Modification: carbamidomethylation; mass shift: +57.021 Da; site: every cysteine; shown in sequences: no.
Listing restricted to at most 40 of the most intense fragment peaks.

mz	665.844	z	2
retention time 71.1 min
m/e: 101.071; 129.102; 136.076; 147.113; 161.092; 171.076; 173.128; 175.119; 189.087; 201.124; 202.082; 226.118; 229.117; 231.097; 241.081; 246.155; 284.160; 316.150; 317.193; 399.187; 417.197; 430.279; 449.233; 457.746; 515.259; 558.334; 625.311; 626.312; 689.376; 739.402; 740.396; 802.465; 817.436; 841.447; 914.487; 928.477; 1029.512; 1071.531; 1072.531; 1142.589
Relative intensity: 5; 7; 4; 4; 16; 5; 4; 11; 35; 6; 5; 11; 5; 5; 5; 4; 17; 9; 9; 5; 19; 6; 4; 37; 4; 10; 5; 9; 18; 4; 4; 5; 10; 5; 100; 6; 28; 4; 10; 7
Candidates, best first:
  TSLDPQMQIAAR (confidence 50%)
  TSLDPQMQLAAR (confidence 50%)
Precursor neutral mass: 1329.673 Da
Identified fragments (top candidate):
175.119,y1 +R
246.155,y2 +A
317.193,y3 +A
430.279,y4 +I
558.334,y5 +Q
689.376,y6 +M
817.436,y7 +Q
914.487,y8 +P
457.746,y8++
1029.512,y9 +D
515.259,y9++
1142.589,y10 +L
189.087,b2 +TS
417.197,b4 +LD
449.233,y8-NH3++
171.076,b2-H2O
284.160,b3-H2O
399.187,b4-H2O
161.092,a2
173.128,int. SL-CO
201.124,int. SL
226.118,int. PQ
229.117,int. LD
316.150,int. SLD
101.071,Imm-Q

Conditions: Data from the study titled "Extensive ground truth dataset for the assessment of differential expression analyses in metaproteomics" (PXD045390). The sample was digested using trypsin. Instrument = Orbitrap Exploris 480; fragmentation = HCD.